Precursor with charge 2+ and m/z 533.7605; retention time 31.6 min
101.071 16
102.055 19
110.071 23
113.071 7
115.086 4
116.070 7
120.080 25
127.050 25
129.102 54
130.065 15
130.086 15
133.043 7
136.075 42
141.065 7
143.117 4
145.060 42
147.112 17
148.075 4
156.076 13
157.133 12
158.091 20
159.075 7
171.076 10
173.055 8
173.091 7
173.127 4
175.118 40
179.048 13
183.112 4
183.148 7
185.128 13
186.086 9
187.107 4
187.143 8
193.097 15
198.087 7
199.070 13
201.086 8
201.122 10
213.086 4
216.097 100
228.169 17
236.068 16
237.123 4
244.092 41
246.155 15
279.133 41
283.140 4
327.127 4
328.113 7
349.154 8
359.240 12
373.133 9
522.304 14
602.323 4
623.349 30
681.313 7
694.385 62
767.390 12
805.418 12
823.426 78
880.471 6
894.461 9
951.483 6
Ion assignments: 216.097 a2 | 823.426 y7 | 694.385 y6 | 145.060 a1 | 136.075 imm. Y | 244.092 b2 | 175.118 y1 | 623.349 y5 | 158.091 y1-17 | 102.055 imm. E | 246.155 y2 | 522.304 y4 | 185.128 internal LA | 805.418 y7-18 | 359.240 y3 | 157.133 internal LA-28 | 894.461 y8 | 373.133 b3 | 173.055 b1 | 201.086 internal AE | 173.091 internal AT
ID: [+57.0215]-DAEATYLAR
P(correct): 0.80
Other candidates: D[+57.0215]AEATYLAR 0.05
These differ only in where the modification sits.

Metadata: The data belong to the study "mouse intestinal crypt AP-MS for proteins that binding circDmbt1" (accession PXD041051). Derived from Mus musculus. The sample: material: intestinal crypt protein extract; treatment: circDmbt1 RNA probe pull-down; extract: biotin RNA probe pull-down eluate. Digestion enzyme: trypsin. Spectra from Q Exactive, fragmentation method HCD.